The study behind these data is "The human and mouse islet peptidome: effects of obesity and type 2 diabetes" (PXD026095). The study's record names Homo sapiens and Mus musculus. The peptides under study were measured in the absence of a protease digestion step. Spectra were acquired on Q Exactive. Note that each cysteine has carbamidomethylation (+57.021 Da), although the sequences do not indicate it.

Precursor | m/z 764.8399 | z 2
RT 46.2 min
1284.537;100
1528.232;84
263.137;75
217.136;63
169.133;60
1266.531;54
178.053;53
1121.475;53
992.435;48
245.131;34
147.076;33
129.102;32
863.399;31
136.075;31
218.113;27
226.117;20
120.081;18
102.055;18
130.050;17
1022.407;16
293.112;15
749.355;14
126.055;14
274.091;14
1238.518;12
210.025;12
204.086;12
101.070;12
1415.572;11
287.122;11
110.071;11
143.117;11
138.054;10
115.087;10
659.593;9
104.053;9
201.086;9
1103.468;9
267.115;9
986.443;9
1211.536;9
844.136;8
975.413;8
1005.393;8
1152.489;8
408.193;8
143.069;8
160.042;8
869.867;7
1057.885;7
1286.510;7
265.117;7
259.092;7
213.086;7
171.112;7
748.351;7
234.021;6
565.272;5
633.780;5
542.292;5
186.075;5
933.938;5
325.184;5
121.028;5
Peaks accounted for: 263.137 -> y2; 749.355 -> y6; 863.399 -> y7; 992.435 -> y8; 1121.475 -> y9; 1284.537 -> y10; 1415.572 -> y11; 245.131 -> b2; 408.193 -> b3; 1152.489 -> b9; 1266.531 -> b10; 975.413 -> y8-NH3; 1103.468 -> y9-H2O; 217.136 -> a2; 259.092 -> internal EE; 265.117 -> internal YE-CO; 293.112 -> internal YE; 102.055 -> immonium E; 104.053 -> immonium M; 120.081 -> immonium F; 136.075 -> immonium Y
Assignment: LMYEENSRENPF
Match probability: 99%
Other candidates: nothing close
Formula: C66H97N17O23S
Monoisotopic mass: 1527.6664 Da
Precursor mass error: -0.7 ppm
Bond coverage: 8 of 11